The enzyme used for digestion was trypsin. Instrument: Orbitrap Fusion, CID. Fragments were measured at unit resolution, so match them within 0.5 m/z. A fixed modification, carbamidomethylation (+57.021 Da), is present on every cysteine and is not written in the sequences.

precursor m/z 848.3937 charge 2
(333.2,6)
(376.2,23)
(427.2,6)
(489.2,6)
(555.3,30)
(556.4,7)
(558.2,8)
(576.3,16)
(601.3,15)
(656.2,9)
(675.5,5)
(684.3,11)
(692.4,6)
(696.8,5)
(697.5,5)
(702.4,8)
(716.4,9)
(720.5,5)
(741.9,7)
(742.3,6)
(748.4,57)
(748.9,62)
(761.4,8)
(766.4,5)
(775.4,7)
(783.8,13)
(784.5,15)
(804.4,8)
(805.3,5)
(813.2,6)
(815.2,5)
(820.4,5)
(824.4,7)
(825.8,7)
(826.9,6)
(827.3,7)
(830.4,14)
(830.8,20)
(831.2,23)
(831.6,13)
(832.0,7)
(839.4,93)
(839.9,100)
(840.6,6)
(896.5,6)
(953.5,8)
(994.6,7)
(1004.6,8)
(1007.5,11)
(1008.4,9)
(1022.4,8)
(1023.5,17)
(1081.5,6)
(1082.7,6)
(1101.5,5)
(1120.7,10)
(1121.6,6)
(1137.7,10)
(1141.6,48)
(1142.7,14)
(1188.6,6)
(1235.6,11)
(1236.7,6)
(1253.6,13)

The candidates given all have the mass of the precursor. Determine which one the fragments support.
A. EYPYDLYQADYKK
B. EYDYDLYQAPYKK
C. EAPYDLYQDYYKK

EAPYDLYQDYYKK, labeled C. Ion matches (b and y): 4 for A, 3 for B and 9 for C.

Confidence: confident, 99%
Fragment annotation: 558.2 = b5-18; 576.3 = b5; 601.3 = y4; 716.4 = y5; 748.4 = y11^2+; 783.8 = y12^2+; 824.4 = a7; 839.4 = prec-18^2+; 1007.5 = y7; 1120.7 = y8; 1121.6 = y8 iso1; 1235.6 = y9; 1236.7 = y9 iso1